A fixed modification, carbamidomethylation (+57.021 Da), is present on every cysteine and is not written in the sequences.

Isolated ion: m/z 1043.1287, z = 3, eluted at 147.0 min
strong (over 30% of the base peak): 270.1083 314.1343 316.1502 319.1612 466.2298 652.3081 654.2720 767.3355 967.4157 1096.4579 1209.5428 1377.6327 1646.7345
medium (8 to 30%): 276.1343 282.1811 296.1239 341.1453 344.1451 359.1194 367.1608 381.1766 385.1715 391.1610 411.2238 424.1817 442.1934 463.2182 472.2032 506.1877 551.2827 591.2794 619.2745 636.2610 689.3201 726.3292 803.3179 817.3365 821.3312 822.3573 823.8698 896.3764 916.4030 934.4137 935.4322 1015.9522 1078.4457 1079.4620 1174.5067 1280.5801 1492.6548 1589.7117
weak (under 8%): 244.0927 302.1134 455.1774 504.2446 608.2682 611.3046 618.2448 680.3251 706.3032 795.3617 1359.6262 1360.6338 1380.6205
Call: SDLFQDDLYPDTAGPDPALEAEDWFDGK
Match confidence: 99%
Elemental formula: C140H195N31O51; Calculated monoisotopic mass: 3126.3618 Da; Mass error: +0.8 ppm; Matched intensity: 84%; Species: Dicentrarchus labrax; Residues whose order the peaks leave open: S1-L3, P10-A13, D26-K28
Fragment assignments: 244.09 = int(QD), 270.11 = int(GPD), 276.13 = int(FQ), 282.18 = int(PAL), 296.12 = int(PDT-18), 302.11 = int(DW), 314.13 = int(PDT), 316.15 = b3, 319.16 = y3, 341.15 = int(AGPD), 344.15 = int(DDL), 359.12 = int(QDD), 367.16 = int(GPDP), 381.18 = int(PDPA), 385.17 = int(PDTA), 391.16 = int(FQD), 411.22 = int(PALE), 442.19 = int(PDTAG), 463.22 = b4, 466.23 = y4, 472.20 = int(QDDL), 504.24 = int(DLFQ), 506.19 = int(FQDD), 591.28 = b5, 611.30 = int(PALEAE), 652.31 = y5, 689.32 = y12(2+), 706.30 = b6, 767.34 = y6, 795.36 = y14(2+), 803.32 = b7-18, 821.33 = b7, 823.87 = y15(2+), 896.38 = y7, 916.40 = b8-18, 934.41 = b8, 967.42 = y8, 1015.95 = y19(2+), 1078.45 = y9-18, 1079.46 = b9-18, 1096.46 = y9, 1209.54 = y10, 1280.58 = y11, 1359.63 = y12-18, 1360.63 = y12-18 iso1, 1377.63 = y12, 1492.65 = y13, 1589.71 = y14, 1646.73 = y15

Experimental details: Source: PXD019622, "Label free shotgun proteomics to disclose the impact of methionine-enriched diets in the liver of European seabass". Organism of origin: Dicentrarchus labrax. Sample details: material: liver; time: 85 days of feeding. The digesting enzyme was trypsin. Instrument of acquisition: Q Exactive.